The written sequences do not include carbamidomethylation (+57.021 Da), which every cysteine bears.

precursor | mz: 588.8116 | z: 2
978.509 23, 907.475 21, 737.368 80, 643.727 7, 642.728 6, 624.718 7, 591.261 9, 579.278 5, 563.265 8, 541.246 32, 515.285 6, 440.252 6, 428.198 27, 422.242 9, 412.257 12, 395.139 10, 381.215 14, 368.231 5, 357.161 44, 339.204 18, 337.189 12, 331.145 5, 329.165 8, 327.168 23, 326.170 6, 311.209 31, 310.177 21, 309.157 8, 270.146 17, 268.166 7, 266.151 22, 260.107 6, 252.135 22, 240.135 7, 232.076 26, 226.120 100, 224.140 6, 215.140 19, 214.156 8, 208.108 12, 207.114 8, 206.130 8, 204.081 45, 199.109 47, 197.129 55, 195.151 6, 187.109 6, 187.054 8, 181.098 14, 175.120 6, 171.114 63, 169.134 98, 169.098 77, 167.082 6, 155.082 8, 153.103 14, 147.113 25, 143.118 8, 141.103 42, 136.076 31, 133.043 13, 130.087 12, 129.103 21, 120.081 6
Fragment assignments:
y1-H2O 129.103
y1-NH3 130.087
immonium C(cam) 133.043
immonium Y 136.076
y1 147.113
a2 171.114
b2-H2O 181.098
b2 199.109
internal-PAG 226.120
b3-H2O 252.135
internal-GLP 268.166
b3 270.146
b4-H2O 309.157
y2 310.177
b4 327.168
internal-VCA 331.145
internal-PAGL 339.204
internal-PVC 357.161
y3 381.215
internal-CAY 395.139
a5 412.257
b5-H2O 422.242
internal-PVCA 428.198
b5 440.252
y4 541.246
internal-PVCAY 591.261
y6 737.368
y8 907.475
y9 978.509
Rank 1: TPAGLPVCAYK
Match probability: 0.99
Calculated mass: 1175.6009 Da
Precursor mass error: +6.6 ppm
Cleavages seen: 8 of 10
Organism: Mytilus galloprovincialis
Measured neutral mass: 1175.609 Da
Order taken from the database: T1-P2, P6-V7

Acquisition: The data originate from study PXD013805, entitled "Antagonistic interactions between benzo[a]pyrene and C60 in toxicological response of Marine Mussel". The biological material was derived from Mytilus galloprovincialis. Sample conditions: material: digestive gland. Protein digestion was performed with trypsin. Data acquired on LTQ Orbitrap Velos.